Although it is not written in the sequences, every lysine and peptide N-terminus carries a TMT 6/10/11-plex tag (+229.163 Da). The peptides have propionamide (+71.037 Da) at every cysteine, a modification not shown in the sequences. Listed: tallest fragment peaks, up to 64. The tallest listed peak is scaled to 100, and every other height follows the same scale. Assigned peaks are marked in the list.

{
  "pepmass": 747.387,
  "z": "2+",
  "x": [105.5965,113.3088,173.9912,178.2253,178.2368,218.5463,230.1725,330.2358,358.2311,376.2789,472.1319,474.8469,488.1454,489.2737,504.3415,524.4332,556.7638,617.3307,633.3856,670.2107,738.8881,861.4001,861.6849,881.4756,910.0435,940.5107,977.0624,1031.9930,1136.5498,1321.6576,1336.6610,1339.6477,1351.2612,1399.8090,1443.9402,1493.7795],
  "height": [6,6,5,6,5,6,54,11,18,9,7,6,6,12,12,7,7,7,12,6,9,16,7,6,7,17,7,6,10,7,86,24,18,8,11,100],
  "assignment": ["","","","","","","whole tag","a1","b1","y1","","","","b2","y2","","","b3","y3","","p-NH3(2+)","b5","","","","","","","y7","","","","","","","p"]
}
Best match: QMQEDEQK, very high, 99%
Calculated monoisotopic mass: 1492.7597 Da | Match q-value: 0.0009 | Neutral mass: 1492.759 Da

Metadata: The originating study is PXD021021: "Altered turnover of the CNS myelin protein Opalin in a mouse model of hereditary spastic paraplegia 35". Taxon: Mus musculus. Experimental condition: material: brain myelin; mixed conditions: wild type and FA2H knockout at 6, 13 and 17 months. Proteins were subjected to digestion with trypsin. The experiment used LTQ Orbitrap Velos as its mass spectrometer. These are deconvoluted peaks, so an ion of higher charge, the precursor included, can appear at its 1+ m/z.